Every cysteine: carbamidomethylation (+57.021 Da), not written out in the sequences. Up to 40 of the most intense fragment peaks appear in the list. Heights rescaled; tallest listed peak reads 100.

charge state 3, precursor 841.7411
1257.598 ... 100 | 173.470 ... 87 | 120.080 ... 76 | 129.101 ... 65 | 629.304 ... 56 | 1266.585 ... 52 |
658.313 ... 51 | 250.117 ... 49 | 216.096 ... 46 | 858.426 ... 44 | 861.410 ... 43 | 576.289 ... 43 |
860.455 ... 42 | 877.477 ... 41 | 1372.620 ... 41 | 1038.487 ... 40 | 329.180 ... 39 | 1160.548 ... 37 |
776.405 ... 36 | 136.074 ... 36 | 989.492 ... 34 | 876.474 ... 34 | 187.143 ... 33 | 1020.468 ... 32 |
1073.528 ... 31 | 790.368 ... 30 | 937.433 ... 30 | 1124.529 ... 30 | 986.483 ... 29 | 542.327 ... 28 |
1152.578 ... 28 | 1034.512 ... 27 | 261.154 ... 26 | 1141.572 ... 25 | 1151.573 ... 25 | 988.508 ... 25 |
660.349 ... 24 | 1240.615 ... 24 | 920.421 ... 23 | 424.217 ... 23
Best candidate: NYKPETGFTIDPSSQTVSFYNK, 99%
Mods: none | Chemical formula: C114H167N27O38 | Mass error: +2.0 ppm | Share of listed intensity explained: 66% | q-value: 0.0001 | Measured neutral mass: 2522.201 Da | Stretches of unproven order: N1-G7, T16-V17, S18-F19, N21-K22
Annotated peaks: 261.154 -> y2+ | 424.217 -> y3+ | 658.313 -> y5+ | 858.426 -> y7+ | 986.483 -> y8+ | 1073.528 -> y9+ | 1160.548 -> y10+ | 1257.598 -> y11+ | 629.304 -> y11++ | 1372.620 -> y12+ | 790.368 -> b7+ | 937.433 -> b8+ | 1038.487 -> b9+ | 1151.573 -> b10+ | 576.289 -> b10++ | 1266.585 -> b11+ | 129.101 -> y1-H2O+ | 920.421 -> b8-NH3+ | 1020.468 -> b9-H2O+ | 250.117 -> a2+ | 216.096 -> int. SQ | 329.180 -> int. QTV | 120.080 -> Imm-F | 136.074 -> Imm-Y | 1152.578 -> b10+ isotope

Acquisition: The material is from Labeo rohita. The sample: material: intestine tissue; treatment: vehicle (PBS injection); time: 48 hours post infection. Digested with trypsin. Instrument = Orbitrap Fusion; fragmentation = HCD.